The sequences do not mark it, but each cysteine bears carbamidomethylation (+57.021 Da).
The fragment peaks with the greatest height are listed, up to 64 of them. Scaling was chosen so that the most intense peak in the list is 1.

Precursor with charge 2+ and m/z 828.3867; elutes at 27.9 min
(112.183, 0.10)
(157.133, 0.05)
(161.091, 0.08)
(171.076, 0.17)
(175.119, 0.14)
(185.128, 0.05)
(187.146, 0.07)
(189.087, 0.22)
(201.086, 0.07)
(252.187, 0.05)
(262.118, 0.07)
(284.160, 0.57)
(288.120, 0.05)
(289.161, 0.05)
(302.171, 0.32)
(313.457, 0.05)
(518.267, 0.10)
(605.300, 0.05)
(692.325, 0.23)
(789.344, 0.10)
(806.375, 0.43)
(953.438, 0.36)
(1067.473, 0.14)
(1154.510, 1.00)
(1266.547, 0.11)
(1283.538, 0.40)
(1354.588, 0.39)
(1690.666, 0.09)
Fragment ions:
| m/z | ion |
|---|---|
| 175.12 | y1 |
| 289.16 | y2 |
| 518.27 | y4 |
| 605.30 | y5 |
| 692.33 | y6 |
| 806.38 | y7 |
| 953.44 | y8 |
| 1067.47 | y9 |
| 1154.51 | y10 |
| 1354.59 | y12 |
| 189.09 | b2 |
| 302.17 | b3 |
| 789.34 | y7-NH3 |
| 1266.55 | y11-NH3 |
| 171.08 | b2-H2O |
| 284.16 | b3-H2O |
| 161.09 | a2 |
| 157.13 | int LA-CO |
| 185.13 | int LA |
| 201.09 | int AE |
| 262.12 | int NF |
| 288.12 | int AES |
Possible peptides:
* STLAESNFNSSTQNR 99%
Mods: none
Elemental formula: C66H106N22O28
Precursor error: +2.5 ppm
Intensity explained: 86%
Bonds covered: 11 of 14
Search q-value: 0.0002
Precursor neutral mass: 1654.759 Da
Order not fixed by the main ion series: S1-T2, A4-E5, T12-Q13

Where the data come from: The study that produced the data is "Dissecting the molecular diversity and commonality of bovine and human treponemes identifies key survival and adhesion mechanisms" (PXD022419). Sample details: organism: Treponema pedis; material: cell pellet. Cleaved with trypsin. Spectrometer: Q Exactive.